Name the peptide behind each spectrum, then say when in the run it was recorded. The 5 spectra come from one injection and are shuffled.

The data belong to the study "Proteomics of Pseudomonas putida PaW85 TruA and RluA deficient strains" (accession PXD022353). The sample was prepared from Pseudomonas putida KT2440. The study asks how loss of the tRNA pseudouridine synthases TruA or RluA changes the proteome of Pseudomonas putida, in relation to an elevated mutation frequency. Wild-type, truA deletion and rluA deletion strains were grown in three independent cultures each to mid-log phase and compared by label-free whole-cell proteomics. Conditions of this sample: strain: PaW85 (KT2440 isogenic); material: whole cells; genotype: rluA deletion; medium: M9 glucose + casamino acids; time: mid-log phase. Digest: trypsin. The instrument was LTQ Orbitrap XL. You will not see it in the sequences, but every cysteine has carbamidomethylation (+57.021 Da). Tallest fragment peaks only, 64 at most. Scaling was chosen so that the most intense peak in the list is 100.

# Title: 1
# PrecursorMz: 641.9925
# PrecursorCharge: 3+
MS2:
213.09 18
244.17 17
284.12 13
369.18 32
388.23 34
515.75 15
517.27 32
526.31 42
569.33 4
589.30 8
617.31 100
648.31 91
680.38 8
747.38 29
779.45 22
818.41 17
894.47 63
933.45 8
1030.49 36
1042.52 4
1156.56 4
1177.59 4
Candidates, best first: {"LRQQPGVDPDAVMEGVGR": "almost certain, 99%"}
Labelled peaks: 648.31 = y6 | 894.47 = b8 | 526.31 = b4 | 1030.49 = y10 | 388.23 = y4 | 369.18 = internal PGVD | 517.27 = y5 | 747.38 = y7 | 779.45 = b7 | 213.09 = internal DP | 818.41 = y8 | 515.75 = y10(2+) | 284.12 = internal PDA | 933.45 = y9 | 589.30 = b11(2+) | 680.38 = b6 | 1177.59 = b11
RT (min): 121.8

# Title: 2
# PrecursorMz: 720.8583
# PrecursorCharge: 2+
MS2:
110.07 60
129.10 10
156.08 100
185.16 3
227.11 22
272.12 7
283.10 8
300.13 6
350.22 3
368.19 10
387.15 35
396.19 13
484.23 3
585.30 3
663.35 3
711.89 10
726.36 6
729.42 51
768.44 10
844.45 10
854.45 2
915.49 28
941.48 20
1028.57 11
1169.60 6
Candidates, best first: {"DGVDISKIEWAAH": "almost certain, 99%"}
Labelled peaks: 156.08 = y1 | 110.07 = imm. H | 387.15 = b4 | 227.11 = y2 | 941.48 = y8 | 272.12 = b3 | 726.36 = y6 | 1169.60 = y10 | 484.23 = y4 | 585.30 = y10(2+) | 663.35 = y12(2+) | 854.45 = y7
Probably mixed in: QGNLLADPSSIGLR/2 at m/z 720.89, with 300.13 = b3 | 729.42 = y7 | 915.49 = y9 | 1028.57 = y10
RT (min): 151.7

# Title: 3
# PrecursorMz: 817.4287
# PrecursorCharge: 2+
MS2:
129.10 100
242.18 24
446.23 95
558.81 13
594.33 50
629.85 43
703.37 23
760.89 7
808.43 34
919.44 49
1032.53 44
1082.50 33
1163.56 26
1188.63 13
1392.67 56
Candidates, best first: {"IKTQMLTDSAVPSSR": "almost certain, 99%"}
Labelled peaks: 446.23 = y4 | 1392.67 = y13 | 919.44 = y9 | 1032.53 = y10 | 1163.56 = y11 | 242.18 = b2 | 703.37 = y7 | 760.89 = y14(2+)
RT (min): 86.3

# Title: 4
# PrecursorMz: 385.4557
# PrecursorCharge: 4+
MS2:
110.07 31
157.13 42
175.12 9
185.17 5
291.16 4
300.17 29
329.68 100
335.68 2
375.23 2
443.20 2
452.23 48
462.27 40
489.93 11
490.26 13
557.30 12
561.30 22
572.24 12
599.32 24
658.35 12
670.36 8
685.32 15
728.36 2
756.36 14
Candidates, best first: {"ALGRNDELAHSSIR": "almost certain, 99%"}
Labelled peaks: 452.23 = y12(3+) | 157.13 = a2 | 462.27 = y4 | 110.07 = imm. H | 300.17 = y5(2+) | 599.32 = y5 | 756.36 = b7 | 490.26 = y13(3+) 13C | 489.93 = y13(3+) | 175.12 = y1 | 670.36 = y6 | 291.16 = y5-H2O(2+) | 443.20 = internal GRND | 728.36 = a7 | 375.23 = y3 | 335.68 = y6(2+)
RT (min): 57.0

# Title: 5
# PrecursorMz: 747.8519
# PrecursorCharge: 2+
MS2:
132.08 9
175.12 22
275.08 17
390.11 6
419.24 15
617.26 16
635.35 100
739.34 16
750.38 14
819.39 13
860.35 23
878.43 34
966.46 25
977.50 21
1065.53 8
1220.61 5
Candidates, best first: {"NCDKVQDPYSLR": "almost certain, 99%"}
Labelled peaks: 635.35 = y5 | 878.43 = y7 | 860.35 = b7 | 175.12 = y1 | 977.50 = y8 | 275.08 = b2 | 739.34 = prec-NH3(2+) | 617.26 = b5 | 750.38 = y6 | 390.11 = b3 | 1220.61 = y10
RT (min): 75.7